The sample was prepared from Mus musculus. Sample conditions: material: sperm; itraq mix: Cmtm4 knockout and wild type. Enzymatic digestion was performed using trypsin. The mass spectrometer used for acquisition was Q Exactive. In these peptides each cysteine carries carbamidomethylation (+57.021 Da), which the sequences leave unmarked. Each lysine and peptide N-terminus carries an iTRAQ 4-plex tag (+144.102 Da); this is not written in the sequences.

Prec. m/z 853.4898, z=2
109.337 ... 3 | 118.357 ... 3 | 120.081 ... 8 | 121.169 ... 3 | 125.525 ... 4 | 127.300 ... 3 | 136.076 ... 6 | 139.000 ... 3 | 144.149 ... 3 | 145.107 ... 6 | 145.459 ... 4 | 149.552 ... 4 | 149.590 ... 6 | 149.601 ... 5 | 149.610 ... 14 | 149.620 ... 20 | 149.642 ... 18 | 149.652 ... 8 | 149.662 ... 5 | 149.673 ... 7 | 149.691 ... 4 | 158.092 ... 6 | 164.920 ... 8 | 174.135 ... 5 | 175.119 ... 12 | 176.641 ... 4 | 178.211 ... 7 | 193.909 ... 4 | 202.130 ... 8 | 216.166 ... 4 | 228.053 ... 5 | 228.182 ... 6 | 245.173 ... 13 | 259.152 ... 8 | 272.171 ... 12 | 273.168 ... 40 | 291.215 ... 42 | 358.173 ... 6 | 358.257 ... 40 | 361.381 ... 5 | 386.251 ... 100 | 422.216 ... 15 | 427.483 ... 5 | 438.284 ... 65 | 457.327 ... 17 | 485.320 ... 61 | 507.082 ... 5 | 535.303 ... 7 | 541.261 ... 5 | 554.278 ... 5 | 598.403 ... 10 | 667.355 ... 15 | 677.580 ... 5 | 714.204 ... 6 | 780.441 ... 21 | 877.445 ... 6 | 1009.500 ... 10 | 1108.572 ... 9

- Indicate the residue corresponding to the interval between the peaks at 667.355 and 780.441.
  Gap of 113.086 observed, consistent with residue mass 113.084 for leucine or isoleucine (L/I).

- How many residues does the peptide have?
  The peptide is 14 residues long.

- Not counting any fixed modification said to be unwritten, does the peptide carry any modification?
  None to report.

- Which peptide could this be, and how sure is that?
  GALVIVNDLGGDFK
Chance of being right: 99%

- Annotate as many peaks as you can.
  386.251 b3
438.284 y2
485.320 b4
291.215 y1
273.168 b2
358.257 a3
780.441 y6
457.327 a4
667.355 y5
245.173 a2
598.403 b5
1009.500 y8
1108.572 y9
120.081 imm(F)
202.130 b1
535.303 y3-H2O
877.445 y7-H2O
174.135 a1

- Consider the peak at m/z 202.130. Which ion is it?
  Ion: b1. m/z: 202.130. Corresponds to the first residue (G), charge 1+.

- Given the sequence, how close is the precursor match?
  The expected m/z is 853.4900, making the error -0.2 ppm.

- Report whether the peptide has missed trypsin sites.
  None were missed.

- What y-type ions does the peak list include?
  y1, y2, y5, y6, y8 and y9.